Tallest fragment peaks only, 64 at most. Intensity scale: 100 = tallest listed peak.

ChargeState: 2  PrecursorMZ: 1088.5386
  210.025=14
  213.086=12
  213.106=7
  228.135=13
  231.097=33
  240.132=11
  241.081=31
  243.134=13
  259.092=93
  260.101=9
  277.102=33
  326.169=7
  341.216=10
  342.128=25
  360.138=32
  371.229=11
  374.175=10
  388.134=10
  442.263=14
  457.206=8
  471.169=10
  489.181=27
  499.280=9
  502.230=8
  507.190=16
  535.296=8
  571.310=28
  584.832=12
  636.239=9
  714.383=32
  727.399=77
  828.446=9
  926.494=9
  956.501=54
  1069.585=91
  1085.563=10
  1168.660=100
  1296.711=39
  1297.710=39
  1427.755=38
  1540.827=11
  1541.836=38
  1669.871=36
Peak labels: 277.102 = y(2) +EE, 507.190 = y(4) +TE, 636.239 = y(5) +E, 371.229 = b(3) +KEI, 442.263 = b(4) +A, 571.310 = b(5) +E, 727.399 = b(7) +GV, 828.446 = b(8) +T, 956.501 = b(9) +Q, 1069.585 = b(10) +I, 535.296 = b(10)++, 1168.660 = b(11) +V, 584.832 = b(11)++, 1296.711 = b(12) +Q, 1427.755 = b(13) +M, 714.383 = b(13)++, 1540.827 = b(14) +L, 1669.871 = b(15) +E, 259.092 = y(2)-H2O, 388.134 = y(3)-H2O, 489.181 = y(4)-H2O, 240.132 = b(2)-H2O, 213.086 = internal ET-H2O, 228.135 = internal VQ, 231.097 = internal ET, 243.134 = internal EI, 341.216 = internal QIV, 342.128 = internal ETE-H2O, 360.138 = internal ETE, 374.175 = internal MLE, 502.230 = internal QMLE, 1297.710 = b(12) M+1
Proposed sequence: KEIAEGVTQIVQMLETEEE (very strong, 99%)
Formula: C92H154N22O36S; Calculated mass: 2175.0617 Da; Precursor mass error: +0.4 ppm; Intensity explained: 86%; Bond coverage: 13 of 18; Observed mass: 2175.063 Da

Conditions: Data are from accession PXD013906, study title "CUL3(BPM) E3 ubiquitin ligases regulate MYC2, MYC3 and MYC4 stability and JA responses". The specimen is from Arabidopsis thaliana. Digestion: trypsin. Mass spectrometer: Q Exactive.